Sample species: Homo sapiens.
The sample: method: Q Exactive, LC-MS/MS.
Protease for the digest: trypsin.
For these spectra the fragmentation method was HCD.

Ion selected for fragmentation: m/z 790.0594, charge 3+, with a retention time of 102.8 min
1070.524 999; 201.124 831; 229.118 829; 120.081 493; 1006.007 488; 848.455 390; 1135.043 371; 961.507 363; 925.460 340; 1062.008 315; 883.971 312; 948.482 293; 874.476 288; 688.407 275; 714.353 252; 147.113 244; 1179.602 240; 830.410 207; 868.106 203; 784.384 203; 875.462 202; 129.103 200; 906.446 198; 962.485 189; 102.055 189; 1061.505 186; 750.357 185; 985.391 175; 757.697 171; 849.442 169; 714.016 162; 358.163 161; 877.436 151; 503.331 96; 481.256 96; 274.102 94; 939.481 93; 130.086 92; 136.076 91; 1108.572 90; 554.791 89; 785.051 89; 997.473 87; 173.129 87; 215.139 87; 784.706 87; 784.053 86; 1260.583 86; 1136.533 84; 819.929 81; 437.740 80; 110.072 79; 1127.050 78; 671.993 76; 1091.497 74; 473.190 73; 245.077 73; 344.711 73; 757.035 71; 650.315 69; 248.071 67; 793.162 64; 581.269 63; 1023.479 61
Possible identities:
1. VEEDEAGGRFVAFSGEGQSLRK (confidence 0.99)
Precursor mass error: +4.6 ppm
Backbone bonds with an ion: 14 of 21
Protein: Ubiquitin recognition factor in ER-associated degradation protein 1 (UFD1, Q92890)
Position in protein: 281-302
Residues the ladder does not order: G8-V11, G15-E16, G17-Q18, S19-R21
Peak labels:
1070.524	y20^2+
201.124	a2
229.118	b2
120.081	imm F
1006.007	y19^2+
848.455	y16^2+
1135.043	y21^2+
961.507	y9
1062.008	y20-NH3^2+
883.971	y17^2+
948.482	y18^2+
874.476	y8
688.407	y6
714.353	y20^3+ isotope
147.113	y1
1179.602	y11
784.384	parent-NH3^3+
875.462	y17-NH3^2+
129.103	y1-H2O
102.055	imm E
1061.505	y20-H2O^2+
714.016	y20^3+
358.163	b3
503.331	y4
481.256	y9^2+
274.102	internal-SGE
939.481	y18-H2O^2+
130.086	y1-NH3
1108.572	y10
554.791	y10^2+
997.473	y19-NH3^2+
784.053	parent-H2O^3+
1260.583	b12
819.929	y15^2+
437.740	y8^2+
473.190	b4
245.077	internal-ED
344.711	y6^2+
757.035	y21^3+